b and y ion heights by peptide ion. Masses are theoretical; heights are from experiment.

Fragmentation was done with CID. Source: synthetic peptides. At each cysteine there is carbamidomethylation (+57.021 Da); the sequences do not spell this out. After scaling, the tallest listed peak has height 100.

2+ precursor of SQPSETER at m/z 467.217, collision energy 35
175.119 1 y1
216.098 37 b2
304.162 1 y2
313.151 1 b3
359.672 16 y6^2+
400.183 1 b4
405.209 1 y3
529.225 1 b5
534.252 1 y4
621.284 1 y5
630.273 1 b6
718.337 100 y6
759.316 1 b7

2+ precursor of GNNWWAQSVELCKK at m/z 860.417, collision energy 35
275.208 4 y2
286.115 5 b3
432.236 1 y7^2+
435.238 14 y3
472.194 18 b4
496.266 3 y8^2+
548.323 25 y4
658.273 13 b5
677.365 35 y5
717.864 41 y11^2+
729.310 16 b6
774.885 40 y12^2+
776.433 32 y6
787.364 13 b13^2+
831.906 6 y13^2+
863.466 4 y7
944.401 6 b8
991.524 34 y8
1043.469 7 b9
1062.561 100 y9
1172.512 6 b10
1248.641 69 y10
1285.596 5 b11
1434.720 5 y11
1445.627 3 b12
1548.763 1 y12
1573.722 3 b13

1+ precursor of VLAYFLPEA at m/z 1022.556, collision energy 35
284.197 1 b3
316.150 5 y3
429.234 7 y4
447.260 1 b4
576.303 4 y5
594.329 34 b5
707.413 100 b6
739.366 3 y6
804.465 3 b7
810.403 2 y7
923.487 1 y8
933.508 9 b8

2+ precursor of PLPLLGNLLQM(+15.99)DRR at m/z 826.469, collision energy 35
308.197 2 b3
331.220 81 y2
421.281 11 b4
446.247 4 y3
474.258 2 y7^2+
531.280 4 y8^2+
534.365 12 b5
559.790 6 y9^2+
591.386 11 b6
593.282 4 y4
616.332 7 y10^2+
672.874 9 y11^2+
705.429 18 b7
721.341 69 y5
721.401 69 y12^2+
739.413 20 b13^2+
777.943 10 y13^2+
834.425 6 y6
931.598 11 b9
947.509 8 y7
1059.656 15 b10
1061.552 5 y8
1118.573 6 y9
1206.692 4 b11
1231.658 1 y10
1321.718 100 b12
1441.794 2 y12
1477.820 12 b13

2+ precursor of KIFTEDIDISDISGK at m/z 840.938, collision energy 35
242.186 3 b2
291.166 16 y3
360.200 9 y7^2+
389.255 14 b3
404.250 30 y4
417.714 6 y8^2+
424.232 9 b7^2+
474.256 7 y9^2+
490.302 5 b4
519.277 13 y5
538.287 4 b9^2+
596.291 6 y11^2+
606.309 38 y6
619.345 22 b5
639.317 2 b11^2+
719.393 79 y7
720.349 17 y13^2+
734.372 32 b6
739.375 21 b13^2+
767.885 44 b14^2+
776.891 49 y14^2+
834.420 34 y8
847.456 12 b7
947.504 44 y9
962.483 46 b8
1062.531 56 y10
1075.567 34 b9
1162.599 15 b10
1191.574 31 y11
1277.626 43 b11
1292.622 48 y12
1390.710 14 b12
1439.690 100 y13
1477.742 19 b13
1534.764 50 b14
1552.774 33 y14

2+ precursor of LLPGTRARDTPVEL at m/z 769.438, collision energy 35
227.175 1 b2
261.145 2 y2
324.228 1 b3
355.221 2 b7^2+
360.213 2 y3
381.250 2 b4
415.224 1 y7^2+
433.272 3 b8^2+
457.266 7 y4
482.297 4 b5
490.785 78 b9^2+
541.309 12 b10^2+
558.313 65 y5
579.317 2 y10^2+
638.398 38 b6
639.370 20 b12^2+
656.354 44 y12^2+
673.340 7 y6
703.891 100 b13^2+
709.436 8 b7
712.896 89 y13^2+
829.441 3 y7
865.537 6 b8
900.479 8 y8
980.564 76 b9
1056.580 1 y9
1081.611 1 b10
1178.664 1 b11
1214.649 1 y11
1277.732 4 b12
1311.702 2 y12
1406.775 1 b13
1424.786 1 y13

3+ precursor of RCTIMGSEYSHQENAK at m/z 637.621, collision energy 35
209.597 1 b3^2+
218.150 4 y2
231.121 1 y4^2+
266.139 4 b4^2+
295.151 1 y5^2+
317.139 2 b2
331.659 1 b5^2+
332.193 14 y3
360.170 2 b6^2+
363.680 32 y6^2+
403.686 2 b7^2+
407.196 18 y7^2+
418.187 3 b3
461.235 16 y4
468.207 2 b8^2+
488.728 32 y8^2+
531.271 30 b4
549.739 2 b9^2+
553.249 9 y9^2+
589.294 42 y5
593.255 13 b10^2+
596.765 10 y10^2+
661.784 10 b11^2+
662.311 35 b5
690.796 9 y12^2+
719.333 26 b6
725.814 19 b12^2+
726.353 65 y6
747.338 2 y13^2+
790.335 58 b13^2+
797.862 2 y14^2+
806.365 21 b7
813.385 63 y7
847.357 62 b14^2+
877.877 4 y15^2+
882.875 100 b15^2+
935.407 80 b8
976.448 27 y8
1098.471 19 b9
1105.491 5 y9
1185.503 18 b10
1192.523 2 y10
1249.544 4 y11
1322.562 3 b11
1380.585 1 y12
1450.620 1 b12
1493.669 1 y13

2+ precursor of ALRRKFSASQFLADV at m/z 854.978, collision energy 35
304.150 1 y3
341.230 1 b3
417.234 1 y4
430.267 1 b7^2+
465.785 1 b8^2+
497.331 1 b4
509.301 1 b9^2+
564.303 1 y5
573.331 1 b10^2+
625.426 1 b5
646.865 1 b11^2+
692.361 1 y6
703.407 2 b12^2+
738.925 4 b13^2+
762.918 1 y13^2+
772.494 1 b6
779.393 2 y7
796.439 100 b14^2+
819.460 1 y14^2+
859.526 1 b7
930.563 1 b8
937.463 1 y9
1017.595 1 b9
1084.531 1 y10
1145.654 1 b10
1212.626 1 y11
1292.722 1 b11
1368.727 1 y12
1405.806 1 b12
1476.843 1 b13
1591.870 1 b14

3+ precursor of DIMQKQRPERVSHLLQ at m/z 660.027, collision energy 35
229.118 1 b2
260.160 4 y2
299.171 1 y5^2+
308.660 1 b5^2+
348.706 1 y6^2+
360.159 1 b3
373.245 3 y3
450.740 2 b7^2+
488.217 2 b4
491.277 1 y8^2+
499.266 2 b8^2+
510.303 1 y4
539.804 1 y9^2+
597.336 3 y5
616.312 14 b5
617.854 6 y10^2+
641.838 53 b10^2+
691.372 2 b11^2+
696.404 2 y6
734.888 1 b12^2+
744.371 3 b6
745.931 10 y12^2+
803.418 25 b13^2+
809.960 9 y13^2+
852.505 6 y7
859.960 32 b14^2+
875.481 17 y14^2+
900.472 2 b7
916.502 100 b15^2+
981.548 1 y8
997.525 1 b8
1078.600 1 y9
1126.567 1 b9

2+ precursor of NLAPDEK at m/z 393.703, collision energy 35
147.113 8 y1
228.134 44 b2
276.155 11 y2
280.140 3 y5^2+
299.171 18 b3
336.682 19 y6^2+
391.182 1 y3
488.235 24 y4
511.251 10 b5
559.272 100 y5
640.294 4 b6
672.356 10 y6

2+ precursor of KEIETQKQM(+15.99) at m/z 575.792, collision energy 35
258.145 33 b2
294.112 47 y2
371.229 23 b3
422.207 26 y3
429.240 9 b7^2+
447.223 10 y7^2+
493.269 84 b8^2+
500.271 24 b4
511.745 18 y8^2+
550.265 48 y4
601.319 11 b5
651.313 56 y5
729.378 12 b6
780.356 69 y6
857.473 100 b7
893.440 80 y7
985.531 36 b8
1022.482 70 y8

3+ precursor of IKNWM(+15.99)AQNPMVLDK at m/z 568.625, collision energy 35
188.116 1 y3^2+
242.186 8 b2
262.140 7 y2
271.658 1 b4^2+
303.170 4 y5^2+
345.176 4 b5^2+
351.696 40 y6^2+
356.229 5 b3
375.224 14 y3
380.694 4 b6^2+
408.718 12 y7^2+
444.723 14 b7^2+
472.747 8 y8^2+
474.292 19 y4
501.745 51 b8^2+
508.266 15 y9^2+
542.309 13 b4
550.271 30 b9^2+
581.783 5 y10^2+
605.333 10 y5
615.792 3 b10^2+
665.326 11 b11^2+
674.823 6 y11^2+
689.344 13 b5
702.385 100 y6
721.868 5 b12^2+
731.844 31 y12^2+
760.381 14 b6
795.892 17 y13^2+
816.428 47 y7
888.440 9 b7
944.487 6 y8
1002.483 10 b8
1015.524 4 y9
1099.535 1 b9
1162.559 1 y10
1230.576 1 b10